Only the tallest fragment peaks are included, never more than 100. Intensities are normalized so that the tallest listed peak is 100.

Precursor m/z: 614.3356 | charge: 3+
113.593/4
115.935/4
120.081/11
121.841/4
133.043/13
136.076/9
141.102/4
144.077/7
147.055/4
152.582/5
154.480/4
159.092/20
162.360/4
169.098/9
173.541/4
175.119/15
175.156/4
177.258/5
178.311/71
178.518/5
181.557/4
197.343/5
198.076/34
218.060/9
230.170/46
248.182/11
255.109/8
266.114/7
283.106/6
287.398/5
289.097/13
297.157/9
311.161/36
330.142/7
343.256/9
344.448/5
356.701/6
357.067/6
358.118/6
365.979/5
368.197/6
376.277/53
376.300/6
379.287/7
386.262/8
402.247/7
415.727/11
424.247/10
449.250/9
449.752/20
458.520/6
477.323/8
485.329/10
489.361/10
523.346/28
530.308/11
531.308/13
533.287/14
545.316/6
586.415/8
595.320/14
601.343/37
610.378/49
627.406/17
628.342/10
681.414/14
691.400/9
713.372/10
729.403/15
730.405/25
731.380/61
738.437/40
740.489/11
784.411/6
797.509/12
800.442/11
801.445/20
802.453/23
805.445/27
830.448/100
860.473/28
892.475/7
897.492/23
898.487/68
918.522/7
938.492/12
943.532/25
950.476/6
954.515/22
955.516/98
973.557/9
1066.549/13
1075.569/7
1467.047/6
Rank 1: (+229.16)-IDSEGVLC(+57.02)GASFK(+229.16) (0.99)
Mods: a TMT 6/10/11-plex tag on the N-terminus, carbamidomethylation on C8 and a TMT 6/10/11-plex tag on K13
Elemental formula: C75[13C]8H135N17[15N]2O25S
Calculated mass: 1839.9806 Da
Precursor mass error: +2.4 ppm
Bonds covered: 10 of 12
Measured neutral mass: 1839.985 Da
Fragment ions: 120.08 immonium F, 133.04 immonium C(cam), 230.17 tag ion, 289.10 int(C(+57.02)GA), 343.26 b1, 376.28 y1, 523.35 y2, 545.32 b3, 610.38 y3, 681.41 y4, 713.37 b5-H2O, 731.38 b5, 738.44 y5, 802.45 a6, 830.45 b6, 943.53 b7

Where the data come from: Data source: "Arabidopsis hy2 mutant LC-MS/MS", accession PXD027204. The sample under study is from Arabidopsis thaliana. Proteins were digested with trypsin. Instrument: Orbitrap Fusion Lumos (fragmentation by HCD).